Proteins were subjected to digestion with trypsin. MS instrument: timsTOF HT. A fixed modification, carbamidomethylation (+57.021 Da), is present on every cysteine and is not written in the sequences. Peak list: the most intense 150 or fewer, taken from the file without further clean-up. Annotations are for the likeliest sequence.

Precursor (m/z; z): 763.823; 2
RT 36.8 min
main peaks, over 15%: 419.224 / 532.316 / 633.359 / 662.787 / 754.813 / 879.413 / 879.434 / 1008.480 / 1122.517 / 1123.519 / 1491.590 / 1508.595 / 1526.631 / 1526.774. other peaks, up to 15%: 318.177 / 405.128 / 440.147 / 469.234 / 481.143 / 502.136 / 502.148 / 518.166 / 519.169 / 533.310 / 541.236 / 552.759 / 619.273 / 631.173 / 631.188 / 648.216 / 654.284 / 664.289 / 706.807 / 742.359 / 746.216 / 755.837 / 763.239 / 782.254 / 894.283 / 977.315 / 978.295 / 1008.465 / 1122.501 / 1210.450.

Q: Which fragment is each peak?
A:
318.177 y4
419.224 y5 +T
532.316 y6 +I
633.359 y7 +T
879.434 y9 +DM
1008.465 y10 +E
1122.517 y11 +N
619.273 y12^2+ +D
662.787 y13^2+ +S
405.128 b4
648.216 b6 +NE
894.283 b8 +DM
552.759 y11-H2O^2+
654.284 y13-NH3^2+
502.136 b5-NH3
631.188 b6-NH3
746.216 b7-NH3
977.315 b9-H2O
978.295 b9-NH3
754.813 parent-H2O^2+
1526.631 parent
1123.519 y11 M+1

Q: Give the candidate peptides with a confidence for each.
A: DSSDNEDMTITGGGK, confident, 99%